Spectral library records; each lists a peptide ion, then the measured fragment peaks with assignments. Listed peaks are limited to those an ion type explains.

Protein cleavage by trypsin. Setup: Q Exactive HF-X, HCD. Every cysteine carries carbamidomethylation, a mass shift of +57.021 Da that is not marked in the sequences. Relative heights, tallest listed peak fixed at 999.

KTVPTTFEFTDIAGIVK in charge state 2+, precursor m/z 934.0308
1) 101.109:81 (a1)
2) 120.083:186 (immonium F)
3) 129.104:483 (y1-H2O)
4) 130.088:90 (y1-NH3)
5) 147.115:250 (y1)
6) 171.115:122 (int. GI)
7) 201.126:127 (int. TV)
8) 212.142:82 (b2-H2O)
9) 229.121:351 (int. DI)
10) 230.153:123 (b2)
11) 242.153:210 (int. IAG)
12) 246.184:363 (y2)
13) 277.123:91 (int. FE)
14) 300.159:117 (int. PTT)
15) 311.212:255 (b3-H2O)
16) 329.222:682 (b3)
17) 355.240:80 (int. IAGI)
18) 416.292:179 (y4)
19) 487.331:154 (y5)
20) 576.277:96 (int. PTTFE)
21) 600.416:221 (y6)
22) 769.918:416 (y14^2)
23) 816.490:107 (y8)
24) 819.455:173 (y15^2)
25) 925.020:138 (parent-H2O^2)
26) 963.566:165 (y9)
27) 1092.610:168 (y10)
28) 1239.682:165 (y11)
29) 1267.636:165 (b11)
30) 1340.737:118 (y12)
31) 1441.768:93 (y13)
32) 1508.780:121 (b14)
33) 1538.832:999 (y14)
34) 1621.871:84 (b15)
Conf.: 0.99

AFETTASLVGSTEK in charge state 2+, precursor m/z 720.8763
1) 102.057:76 (immonium E)
2) 120.083:999 (immonium F)
3) 129.104:407 (y1-H2O)
4) 130.088:103 (y1-NH3)
5) 147.115:177 (y1)
6) 191.120:171 (a2)
7) 219.116:141 (b2)
8) 226.122:140 (int. VGS-H2O)
9) 244.132:113 (int. VGS)
10) 521.263:79 (y5)
11) 620.332:54 (y6)
12) 820.452:78 (y8)
13) 992.539:63 (y10)
14) 1093.588:65 (y11)
Conf.: 0.99

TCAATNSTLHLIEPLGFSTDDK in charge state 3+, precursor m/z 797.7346
1) 110.073:184 (immonium H)
2) 120.082:86 (immonium F)
3) 129.104:124 (y1-H2O)
4) 147.115:145 (y1)
5) 204.083:87 (int. CA-CO)
6) 232.078:91 (int. CA)
7) 234.094:337 (a2)
8) 262.089:999 (b2)
9) 262.140:246 (y2)
10) 303.114:72 (int. CAA)
11) 333.127:475 (b3)
12) 377.172:83 (y3)
13) 404.166:142 (b4)
14) 478.221:90 (y4)
15) 490.247:104 (y9^2)
16) 529.247:99 (b10^2)
17) 565.255:201 (y5)
18) 736.387:122 (y13^2)
19) 769.343:218 (y7)
20) 943.992:141 (y17^2)
21) 979.485:592 (y9)
22) 994.517:276 (y18^2)
23) 1030.034:367 (y19^2)
24) 1056.546:81 (y20-H2O^2)
25) 1057.047:121 (y20-NH3^2)
26) 1065.554:713 (y20^2)
27) 1090.517:95 (y10-H2O)
28) 1108.529:269 (y10)
29) 1221.614:286 (y11)
30) 1334.698:161 (y12)
31) 1471.756:131 (y13)
Conf.: 0.99

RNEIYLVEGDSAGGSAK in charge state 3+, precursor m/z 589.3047
1) 102.057:316 (immonium E)
2) 129.104:304 (y1-H2O)
3) 136.078:709 (immonium Y)
4) 147.115:240 (y1)
5) 173.095:225 (y4-NH3^2)
6) 201.126:594 (y2-NH3)
7) 419.232:300 (y5)
8) 490.269:419 (y6)
9) 513.285:269 (b4)
10) 577.300:247 (y7)
11) 676.351:715 (b5)
12) 692.327:144 (y8)
13) 731.361:220 (b14^2)
14) 749.353:622 (y9)
15) 761.440:169 (a6)
16) 789.436:999 (b6)
17) 878.394:556 (y10)
18) 888.510:265 (b7)
Conf.: 0.99

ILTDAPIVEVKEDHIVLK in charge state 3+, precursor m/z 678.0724
1) 129.104:168 (y1-H2O)
2) 130.088:49 (y1-NH3)
3) 147.115:135 (y1)
4) 183.152:75 (int. PI-CO)
5) 185.167:38 (int. IV-CO)
6) 187.147:42 (int. LT-CO)
7) 189.090:41 (int. TD-CO)
8) 199.183:999 (a2)
9) 211.147:74 (int. PI)
10) 213.163:37 (int. IV)
11) 215.143:65 (int. LT)
12) 217.085:84 (int. TD)
13) 227.178:437 (b2)
14) 260.200:163 (y2)
15) 288.123:73 (int. TDA)
16) 310.216:50 (b3-H2O)
17) 330.170:35 (int. LTD)
18) 359.270:124 (y3)
19) 401.210:55 (int. LTDA)
20) 439.261:41 (int. PIVE)
21) 496.283:37 (b5-H2O)
22) 609.420:95 (y5)
23) 654.889:83 (y11^2)
24) 672.065:68 (parent-H2O^3)
25) 759.958:460 (y13^2)
26) 795.478:250 (y14^2)
27) 852.989:177 (y15^2)
28) 853.491:205 (y7)
29) 894.517:67 (y16-H2O^2)
30) 903.516:717 (y16^2)
31) 951.060:46 (y17-H2O^2)
32) 960.060:160 (y17^2)
33) 981.586:131 (y8)
34) 1080.658:89 (y9)
35) 1209.697:107 (y10)
36) 1308.766:95 (b12)
37) 1518.905:42 (y13)
Conf.: 0.99